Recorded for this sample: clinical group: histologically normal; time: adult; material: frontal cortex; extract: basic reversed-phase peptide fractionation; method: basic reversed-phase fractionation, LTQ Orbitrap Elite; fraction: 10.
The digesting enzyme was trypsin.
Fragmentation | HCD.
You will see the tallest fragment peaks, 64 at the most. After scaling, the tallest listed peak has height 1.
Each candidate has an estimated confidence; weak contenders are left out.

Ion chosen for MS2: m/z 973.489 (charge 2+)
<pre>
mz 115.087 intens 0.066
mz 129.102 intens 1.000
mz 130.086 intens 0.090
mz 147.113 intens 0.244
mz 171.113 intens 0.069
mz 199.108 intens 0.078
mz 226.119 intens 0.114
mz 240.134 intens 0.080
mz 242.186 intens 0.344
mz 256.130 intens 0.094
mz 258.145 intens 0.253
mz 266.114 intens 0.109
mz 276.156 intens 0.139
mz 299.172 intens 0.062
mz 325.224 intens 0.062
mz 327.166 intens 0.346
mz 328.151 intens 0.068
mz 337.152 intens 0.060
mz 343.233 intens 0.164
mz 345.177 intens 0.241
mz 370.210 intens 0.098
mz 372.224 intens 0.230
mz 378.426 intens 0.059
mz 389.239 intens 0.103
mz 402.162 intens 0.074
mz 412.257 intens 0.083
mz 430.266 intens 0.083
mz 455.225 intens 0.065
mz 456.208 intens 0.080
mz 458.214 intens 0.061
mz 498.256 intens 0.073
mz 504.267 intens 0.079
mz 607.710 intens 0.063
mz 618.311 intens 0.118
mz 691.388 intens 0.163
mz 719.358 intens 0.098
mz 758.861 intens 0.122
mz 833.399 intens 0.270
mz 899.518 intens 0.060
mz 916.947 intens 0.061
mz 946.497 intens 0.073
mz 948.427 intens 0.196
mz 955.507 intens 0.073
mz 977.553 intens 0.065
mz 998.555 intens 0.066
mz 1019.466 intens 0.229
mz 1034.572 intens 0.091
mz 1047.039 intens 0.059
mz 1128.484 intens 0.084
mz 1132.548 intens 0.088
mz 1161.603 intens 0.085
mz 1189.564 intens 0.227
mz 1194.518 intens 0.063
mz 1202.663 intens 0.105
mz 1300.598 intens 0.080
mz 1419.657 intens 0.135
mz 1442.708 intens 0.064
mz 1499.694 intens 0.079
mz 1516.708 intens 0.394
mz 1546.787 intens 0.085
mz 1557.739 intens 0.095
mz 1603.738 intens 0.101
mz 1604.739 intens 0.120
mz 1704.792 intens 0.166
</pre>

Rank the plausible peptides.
{"LKTSPTEGLADNTNDLEK": 0.99}

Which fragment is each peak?
129.102 = y1-H2O | 130.086 = y1-NH3 | 147.113 = y1 | 171.113 = GL internal | 199.108 = PT internal | 242.186 = b2 | 258.145 = y2-H2O | 276.156 = y2 | 325.224 = b3-H2O | 328.151 = PTE internal | 343.233 = b3 | 389.239 = y3 | 402.162 = ADNT internal | 412.257 = b4-H2O | 430.266 = b4 | 498.256 = PTEGL internal | 504.267 = y4 | 618.311 = y5 | 719.358 = y6 | 758.861 = y14 2+ | 833.399 = y7 | 916.947 = y17 2+ | 948.427 = y8 | 998.555 = b10 | 1019.466 = y9 | 1132.548 = y10 | 1189.564 = y11 | 1300.598 = y12-H2O | 1419.657 = y13 | 1442.708 = b14 | 1499.694 = y14-NH3 | 1516.708 = y14 | 1557.739 = b15 | 1603.738 = y15 | 1604.739 = y15 isotope | 1704.792 = y16